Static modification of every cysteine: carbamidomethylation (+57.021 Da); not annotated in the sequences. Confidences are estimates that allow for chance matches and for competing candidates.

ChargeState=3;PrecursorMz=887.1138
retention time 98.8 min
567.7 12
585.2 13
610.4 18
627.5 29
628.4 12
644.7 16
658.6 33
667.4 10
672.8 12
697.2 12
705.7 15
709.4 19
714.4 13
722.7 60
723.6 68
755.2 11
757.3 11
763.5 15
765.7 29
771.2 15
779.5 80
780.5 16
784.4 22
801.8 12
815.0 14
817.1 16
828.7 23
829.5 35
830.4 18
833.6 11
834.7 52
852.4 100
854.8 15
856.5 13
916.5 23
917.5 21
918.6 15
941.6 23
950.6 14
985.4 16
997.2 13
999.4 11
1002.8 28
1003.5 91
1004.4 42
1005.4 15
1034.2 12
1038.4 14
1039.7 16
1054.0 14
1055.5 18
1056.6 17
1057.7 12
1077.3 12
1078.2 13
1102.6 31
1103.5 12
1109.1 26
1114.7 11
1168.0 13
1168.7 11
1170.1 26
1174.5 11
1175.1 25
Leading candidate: FYDQLNHHIFELVSSSDANER[+6.0201]K[+4.0251] [99%]
Modifications: a heavy SILAC label on R21 and a SILAC label on K22; Elemental formula: C111[13C]6H169[2H]4N33O38; Share of listed intensity explained: 38%; Protein's organism: Homo sapiens; Observed mass: 2658.320 Da
Ions assigned: y9 1003.5; b12^2+ 779.5; b11^2+ 722.7; y9 M+1 1004.4; y7 829.5; b10^2+ 658.6; y10 1102.6; y5 627.5; y20^2+ 1175.1; y8 916.5; y7 M+1 830.4; y5-17 610.4; b8 1055.5; y17^2+ 997.2; y5 M+1 628.4; y10 M+1 1103.5; b5 667.4

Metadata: Sample organism: Homo sapiens. Conditions of this sample: strain: RPE-1; material: cell lysate; extract: GFP nanotrap immunoprecipitation; silac channels: GFP (light), GFP-SNX3 (medium), GFP-SNX12 (heavy). Proteins were cut into peptides with trypsin. These are CID spectra acquired on LTQ Orbitrap Velos. Expect fragment mass errors of up to 0.5 m/z.